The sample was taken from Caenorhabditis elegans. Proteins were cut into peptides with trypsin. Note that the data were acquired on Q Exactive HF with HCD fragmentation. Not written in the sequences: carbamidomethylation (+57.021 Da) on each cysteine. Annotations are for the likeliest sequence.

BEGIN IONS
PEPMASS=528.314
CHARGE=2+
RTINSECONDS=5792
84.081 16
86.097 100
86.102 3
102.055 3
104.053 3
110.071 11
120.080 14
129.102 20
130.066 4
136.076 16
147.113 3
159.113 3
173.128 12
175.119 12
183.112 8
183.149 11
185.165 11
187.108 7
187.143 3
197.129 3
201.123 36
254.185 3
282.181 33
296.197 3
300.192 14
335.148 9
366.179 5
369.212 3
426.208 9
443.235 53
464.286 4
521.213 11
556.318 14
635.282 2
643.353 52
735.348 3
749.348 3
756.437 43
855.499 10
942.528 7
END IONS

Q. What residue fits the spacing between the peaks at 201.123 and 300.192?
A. The observed gap, 99.069, agrees with the residue mass of valine (V), 99.068.

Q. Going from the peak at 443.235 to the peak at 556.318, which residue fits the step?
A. Subtraction gives 113.083, which matches the residue mass of leucine or isoleucine (L/I) (113.084).

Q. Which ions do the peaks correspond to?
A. 175.119 -> y1; 443.235 -> y4; 556.318 -> y5; 643.353 -> y6; 756.437 -> y7; 855.499 -> y8; 942.528 -> y9; 201.123 -> b2; 300.192 -> b3; 426.208 -> y4-NH3; 183.112 -> b2-H2O; 282.181 -> b3-H2O; 173.128 -> a2; 159.113 -> internal SV-CO; 187.108 -> internal SV; 86.097 -> imm(L/I)

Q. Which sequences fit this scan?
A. LSVLSLPGNR (99%)

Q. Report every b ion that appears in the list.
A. b2 and b3.

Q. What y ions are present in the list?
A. y1, y4, y5, y6, y7, y8 and y9.

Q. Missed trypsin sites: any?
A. No missed sites.

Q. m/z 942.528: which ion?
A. The m/z 942.528 peak is y9, meaning the last 9 residues (SVLSLPGNR), charge 1+.